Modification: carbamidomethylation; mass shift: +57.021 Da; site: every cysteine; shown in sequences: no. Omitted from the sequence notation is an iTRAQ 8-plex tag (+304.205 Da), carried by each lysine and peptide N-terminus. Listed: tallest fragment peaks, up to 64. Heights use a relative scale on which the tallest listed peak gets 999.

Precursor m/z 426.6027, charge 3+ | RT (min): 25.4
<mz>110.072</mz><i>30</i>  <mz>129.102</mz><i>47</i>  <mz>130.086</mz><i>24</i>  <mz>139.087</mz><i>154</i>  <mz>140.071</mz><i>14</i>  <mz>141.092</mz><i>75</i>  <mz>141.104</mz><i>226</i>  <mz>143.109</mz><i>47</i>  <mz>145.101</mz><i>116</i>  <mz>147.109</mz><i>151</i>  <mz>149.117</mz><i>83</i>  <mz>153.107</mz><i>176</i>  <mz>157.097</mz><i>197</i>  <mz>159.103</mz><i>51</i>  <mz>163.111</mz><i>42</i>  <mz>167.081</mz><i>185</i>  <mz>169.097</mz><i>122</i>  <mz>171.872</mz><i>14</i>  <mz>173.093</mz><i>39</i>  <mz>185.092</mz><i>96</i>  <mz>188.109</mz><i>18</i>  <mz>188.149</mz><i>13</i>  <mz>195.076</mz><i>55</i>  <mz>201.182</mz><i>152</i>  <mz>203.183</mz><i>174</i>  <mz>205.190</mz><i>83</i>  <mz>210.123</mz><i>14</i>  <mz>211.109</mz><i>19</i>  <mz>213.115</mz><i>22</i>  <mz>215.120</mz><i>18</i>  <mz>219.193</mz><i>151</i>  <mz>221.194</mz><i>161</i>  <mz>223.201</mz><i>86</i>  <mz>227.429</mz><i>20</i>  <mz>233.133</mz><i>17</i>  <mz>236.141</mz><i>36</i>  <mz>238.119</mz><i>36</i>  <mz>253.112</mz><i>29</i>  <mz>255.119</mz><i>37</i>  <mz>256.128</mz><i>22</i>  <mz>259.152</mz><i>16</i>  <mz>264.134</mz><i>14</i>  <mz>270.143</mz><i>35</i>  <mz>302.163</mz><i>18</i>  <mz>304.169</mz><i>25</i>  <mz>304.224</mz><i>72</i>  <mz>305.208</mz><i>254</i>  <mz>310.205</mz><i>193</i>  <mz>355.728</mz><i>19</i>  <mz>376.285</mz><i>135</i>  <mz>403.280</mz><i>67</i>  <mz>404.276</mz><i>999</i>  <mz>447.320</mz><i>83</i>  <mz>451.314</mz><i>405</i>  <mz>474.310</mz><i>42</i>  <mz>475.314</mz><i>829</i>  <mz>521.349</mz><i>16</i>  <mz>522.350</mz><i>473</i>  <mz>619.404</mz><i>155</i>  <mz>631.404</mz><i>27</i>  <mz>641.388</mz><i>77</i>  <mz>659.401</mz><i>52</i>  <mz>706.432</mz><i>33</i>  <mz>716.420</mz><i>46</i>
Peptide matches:
1. VAPSPAK - 99%
Mods: only the fixed ones; Elemental formula: C44[13C]14H100N14[15N]2O15; Calculated monoisotopic mass: 1276.7964 Da; Matched intensity: 61%; Precursor neutral mass: 1276.786 Da
Identified fragments: 157.10 is PS-CO internal, 167.08 is PS-H2O internal, 169.10 is AP internal, 185.09 is PS internal, 256.13 is APS internal, 305.21 is whole tag, 310.21 is y3^2, 376.29 is a1, 404.28 is b1, 447.32 is a2, 451.31 is y1, 475.31 is b2, 522.35 is y2, 619.40 is y3, 631.40 is a4, 641.39 is b4-H2O, 659.40 is b4, 706.43 is y4

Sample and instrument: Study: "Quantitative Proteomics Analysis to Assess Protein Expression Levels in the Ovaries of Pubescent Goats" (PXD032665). Biological source: Capra hircus. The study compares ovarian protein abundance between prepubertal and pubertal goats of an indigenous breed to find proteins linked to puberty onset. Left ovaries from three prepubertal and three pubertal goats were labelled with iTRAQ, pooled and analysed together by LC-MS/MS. Sample details: strain: Anhui white goat; material: ovary; itraq mix: prepubertal and pubertal ovaries. Digest: trypsin. Mass spectrometer: Q Exactive HF.